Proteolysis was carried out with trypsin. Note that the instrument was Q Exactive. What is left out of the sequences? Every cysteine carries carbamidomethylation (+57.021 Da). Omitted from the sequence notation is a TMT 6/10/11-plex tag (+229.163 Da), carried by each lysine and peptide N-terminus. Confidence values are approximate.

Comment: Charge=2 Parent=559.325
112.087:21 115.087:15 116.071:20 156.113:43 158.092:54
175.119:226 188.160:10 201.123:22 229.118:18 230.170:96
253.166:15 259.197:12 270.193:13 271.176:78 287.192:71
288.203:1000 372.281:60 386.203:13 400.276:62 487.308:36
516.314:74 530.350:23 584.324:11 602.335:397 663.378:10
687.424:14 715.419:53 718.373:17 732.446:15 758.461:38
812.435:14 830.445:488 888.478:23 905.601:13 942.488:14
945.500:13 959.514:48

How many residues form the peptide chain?
Number of residues: 8.

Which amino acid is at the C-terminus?
Arginine (R).

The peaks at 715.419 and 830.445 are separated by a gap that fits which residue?
Peak-to-peak difference 115.026; matches aspartate (D), residue mass 115.027.

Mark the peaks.
y1 (175.119), y2 (288.203), y4 (516.314), y6 (718.373), b1 (287.192), b2 (400.276), b3 (487.308), b4 (602.335), b5 (715.419), b6 (830.445), y1-NH3 (158.092), y2-H2O (270.193), y2-NH3 (271.176), y3-NH3 (386.203), b4-H2O (584.324), b6-H2O (812.435), a1 (259.197), a2 (372.281), a5 (687.424), int(IS) (201.123), int(DI) (229.118), imm(R-NH3) (112.087), cleaved tag (230.170)

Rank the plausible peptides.
GISDIDLR, probability 99%

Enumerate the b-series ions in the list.
b1, b2, b3, b4, b5 and b6.